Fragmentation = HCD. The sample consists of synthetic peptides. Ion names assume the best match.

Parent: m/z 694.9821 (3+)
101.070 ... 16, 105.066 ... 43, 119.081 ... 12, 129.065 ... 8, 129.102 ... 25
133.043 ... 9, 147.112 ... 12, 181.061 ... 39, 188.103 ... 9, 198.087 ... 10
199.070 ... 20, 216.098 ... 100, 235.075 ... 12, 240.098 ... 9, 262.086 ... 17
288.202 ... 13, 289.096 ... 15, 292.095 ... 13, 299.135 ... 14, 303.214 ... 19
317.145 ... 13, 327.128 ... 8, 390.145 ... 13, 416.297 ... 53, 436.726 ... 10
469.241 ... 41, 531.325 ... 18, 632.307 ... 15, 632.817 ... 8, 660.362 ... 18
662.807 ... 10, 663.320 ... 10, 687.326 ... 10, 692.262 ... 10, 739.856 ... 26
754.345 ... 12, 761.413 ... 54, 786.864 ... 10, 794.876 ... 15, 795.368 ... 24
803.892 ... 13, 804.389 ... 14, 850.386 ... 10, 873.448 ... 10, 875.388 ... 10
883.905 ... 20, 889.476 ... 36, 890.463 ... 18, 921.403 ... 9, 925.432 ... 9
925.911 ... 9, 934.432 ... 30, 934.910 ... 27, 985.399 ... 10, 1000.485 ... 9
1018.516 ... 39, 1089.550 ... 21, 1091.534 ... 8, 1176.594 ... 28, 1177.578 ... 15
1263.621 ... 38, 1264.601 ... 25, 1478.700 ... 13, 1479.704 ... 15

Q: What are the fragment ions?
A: 147.112 (y1 +K) | 303.214 (y2 +R) | 416.297 (y3 +I) | 531.325 (y4 +D) | 660.362 (y5 +E) | 761.413 (y6 +T) | 889.476 (y7 +Q) | 1018.516 (y8 +E) | 1089.550 (y9 +A) | 1176.594 (y10 +S) | 1263.621 (y11 +S) | 632.307 (y11++) | 1478.700 (y13 +SQ) | 739.856 (y13++) | 803.892 (y14++ +Q) | 883.905 (y15++ +C[+57.0215]) | 934.432 (y16++ +T) | 216.098 (b2 +SQ) | 317.145 (b3 +T) | 692.262 (b6 +C[+57.0215]QS) | 129.102 (y1-H2O) | 436.726 (y7-NH3++) | 687.326 (y12-H2O++) | 794.876 (y14-H2O++) | 795.368 (y14-NH3++) | 875.388 (y15-NH3++) | 925.432 (y16-H2O++) | 925.911 (y16-NH3++) | 198.087 (b2-H2O) | 199.070 (b2-NH3) | 299.135 (b3-H2O) | 188.103 (a2) | 262.086 (int. TC[+57.0215]) | 289.096 (int. C[+57.0215]Q) | 390.145 (int. QTC[+57.0215]) | 101.070 (imm Q) | 133.043 (imm C(cam)) | 804.389 (y14++ M+1) | 1479.704 (y13 M+1)

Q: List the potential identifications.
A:
1. SQTC[+57.0215]QSQSSAEQTEDIRK	high, 99%

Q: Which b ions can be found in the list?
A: b2, b3 and b6.

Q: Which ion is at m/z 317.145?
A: Assignment for m/z 317.145: b3, i.e. the first 3 residues (SQT), charge 1+.

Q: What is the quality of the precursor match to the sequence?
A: Theoretical m/z = 694.9834, thus error = -1.9 ppm.

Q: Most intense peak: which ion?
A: The peak at m/z 216.098 is b2: the first 2 residues (SQ), charge 1+.